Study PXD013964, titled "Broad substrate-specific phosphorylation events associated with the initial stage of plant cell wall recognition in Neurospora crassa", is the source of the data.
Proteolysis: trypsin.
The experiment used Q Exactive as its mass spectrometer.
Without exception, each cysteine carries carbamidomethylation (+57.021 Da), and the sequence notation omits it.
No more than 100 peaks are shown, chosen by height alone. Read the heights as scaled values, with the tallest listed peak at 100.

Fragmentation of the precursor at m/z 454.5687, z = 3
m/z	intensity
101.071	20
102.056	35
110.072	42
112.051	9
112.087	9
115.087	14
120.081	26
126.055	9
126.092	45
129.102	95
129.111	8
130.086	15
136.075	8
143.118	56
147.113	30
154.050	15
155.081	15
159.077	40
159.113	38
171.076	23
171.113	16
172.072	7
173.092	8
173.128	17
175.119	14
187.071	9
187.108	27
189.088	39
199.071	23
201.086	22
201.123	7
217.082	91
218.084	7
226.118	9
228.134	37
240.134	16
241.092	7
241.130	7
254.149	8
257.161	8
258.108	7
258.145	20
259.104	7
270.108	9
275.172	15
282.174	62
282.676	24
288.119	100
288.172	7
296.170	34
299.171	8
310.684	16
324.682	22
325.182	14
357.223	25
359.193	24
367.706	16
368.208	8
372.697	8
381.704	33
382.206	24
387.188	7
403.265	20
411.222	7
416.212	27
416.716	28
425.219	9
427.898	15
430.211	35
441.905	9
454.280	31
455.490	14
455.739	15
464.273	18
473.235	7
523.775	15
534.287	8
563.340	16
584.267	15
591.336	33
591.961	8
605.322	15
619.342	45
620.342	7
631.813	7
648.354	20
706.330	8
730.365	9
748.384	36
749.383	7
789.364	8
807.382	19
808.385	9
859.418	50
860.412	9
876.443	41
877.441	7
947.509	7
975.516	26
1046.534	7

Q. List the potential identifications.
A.
- VSEAVQESEKQK, 99%

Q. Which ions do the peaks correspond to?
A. 288.119 [int SEA] | 129.102 [y1-H2O] | 859.418 [y7-NH3] | 619.342 [y5] | 876.443 [y7] | 159.113 [a2] | 748.384 [y6] | 430.211 [y7-NH3++] | 102.056 [imm. E] | 147.113 [y1] | 187.108 [b2] | 975.516 [y8] | 359.193 [a4] | 403.265 [y3] | 101.071 [imm. Q] | 258.145 [y2-NH3] | 275.172 [y2] | 523.775 [y9++] | 130.086 [y1-NH3] | 270.108 [int SEA-H2O] | 257.161 [y2-H2O] | 299.171 [int AVQ] | 749.383 [y6 M+1] | 620.342 [y5 M+1] | 473.235 [int SEKQ] | 387.188 [b4] | 631.813 [y11++] | 877.441 [y7 M+1]

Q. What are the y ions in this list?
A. y1, y2, y3, y5, y6, y7, y8, y9 and y11.